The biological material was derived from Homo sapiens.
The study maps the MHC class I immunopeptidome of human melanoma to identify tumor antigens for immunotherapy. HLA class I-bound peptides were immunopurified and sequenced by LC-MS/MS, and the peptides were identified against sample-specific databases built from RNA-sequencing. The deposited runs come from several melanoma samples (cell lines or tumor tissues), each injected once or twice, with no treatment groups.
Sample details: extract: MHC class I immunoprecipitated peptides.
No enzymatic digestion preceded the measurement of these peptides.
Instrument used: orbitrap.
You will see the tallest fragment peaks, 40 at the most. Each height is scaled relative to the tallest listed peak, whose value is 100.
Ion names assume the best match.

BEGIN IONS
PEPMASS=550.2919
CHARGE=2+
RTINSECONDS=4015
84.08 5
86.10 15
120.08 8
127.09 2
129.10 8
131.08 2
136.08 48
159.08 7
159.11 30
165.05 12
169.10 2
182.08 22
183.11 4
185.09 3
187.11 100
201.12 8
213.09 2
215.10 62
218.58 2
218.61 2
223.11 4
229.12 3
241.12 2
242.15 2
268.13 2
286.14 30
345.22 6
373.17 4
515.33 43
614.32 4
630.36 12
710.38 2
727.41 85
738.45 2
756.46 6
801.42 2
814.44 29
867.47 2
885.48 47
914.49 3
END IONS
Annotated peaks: a2 (187.11), y7 (727.41), b2 (215.10), y9 (885.48), y5 (515.33), b3 (286.14), y8 (814.44), immonium L/I (86.10), y6 (630.36), internal-AS (159.08), y3 (345.22), b4 (373.17), internal-SP (185.09), y9-H2O (867.47), internal-AS-CO (131.08), y7-NH3 (710.38), internal-PD (213.09), b3-H2O (268.13)
Call: DVASPDGLGRL
Confidence: 99%
Calculated mass: 1098.5669 Da | Mass error: +2.1 ppm | Explained intensity: 71% | Bonds covered: 6 of 10 | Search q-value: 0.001 | Order not fixed by the main ion series: D1-V2, G7-L8, G9-L11